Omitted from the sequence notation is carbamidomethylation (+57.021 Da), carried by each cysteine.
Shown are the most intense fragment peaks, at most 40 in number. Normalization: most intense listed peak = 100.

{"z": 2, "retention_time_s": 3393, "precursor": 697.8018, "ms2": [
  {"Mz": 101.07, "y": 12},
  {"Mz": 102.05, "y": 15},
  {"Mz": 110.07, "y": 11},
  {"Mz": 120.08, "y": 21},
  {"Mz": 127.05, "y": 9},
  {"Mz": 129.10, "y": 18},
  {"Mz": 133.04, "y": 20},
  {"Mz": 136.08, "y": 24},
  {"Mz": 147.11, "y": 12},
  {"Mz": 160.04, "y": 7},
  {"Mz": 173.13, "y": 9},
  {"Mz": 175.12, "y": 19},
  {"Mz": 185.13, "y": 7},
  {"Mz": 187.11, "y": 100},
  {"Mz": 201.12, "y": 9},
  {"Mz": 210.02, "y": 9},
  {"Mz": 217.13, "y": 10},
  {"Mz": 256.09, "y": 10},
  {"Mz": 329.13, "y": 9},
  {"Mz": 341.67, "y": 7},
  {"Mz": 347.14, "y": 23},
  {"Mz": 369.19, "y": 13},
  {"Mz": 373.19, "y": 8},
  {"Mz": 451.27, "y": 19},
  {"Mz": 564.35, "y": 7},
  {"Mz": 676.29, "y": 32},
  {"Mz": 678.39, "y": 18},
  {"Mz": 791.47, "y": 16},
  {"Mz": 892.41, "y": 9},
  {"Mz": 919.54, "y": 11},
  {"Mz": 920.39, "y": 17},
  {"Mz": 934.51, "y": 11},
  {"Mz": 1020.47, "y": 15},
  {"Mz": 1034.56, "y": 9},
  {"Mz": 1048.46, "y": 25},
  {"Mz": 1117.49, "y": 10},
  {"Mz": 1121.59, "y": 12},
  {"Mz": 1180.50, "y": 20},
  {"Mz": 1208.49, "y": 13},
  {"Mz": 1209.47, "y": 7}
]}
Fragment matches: y2+ at 187.11 | y3+ at 347.14 | b3+ at 369.19 | b5+ at 676.29 | b8+ at 1048.46 | b9+ at 1208.49 | y3-H2O+ at 329.13 | a8+ at 1020.47 | a9+ at 1180.50 | int(PFQ) at 373.19 | Imm-Q at 101.07 | Imm-F at 120.08 | Imm-C(cam) at 133.04
Ranking: {"RPDFCPFQCPA": 0.99}
PTMs: only the fixed ones
Formula: C61H87N17O17S2
Error: -1.2 ppm
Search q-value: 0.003
Cleavage: one end was not made by the enzyme

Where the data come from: Conditions of this sample: organism: human gut metagenome; material: feces; clinical group: healthy; extract: protein fraction from sequential DNA/RNA/protein extraction, in-gel tryptic digest. Enzymatic digestion was performed using trypsin. Source instrument: Q Exactive HF.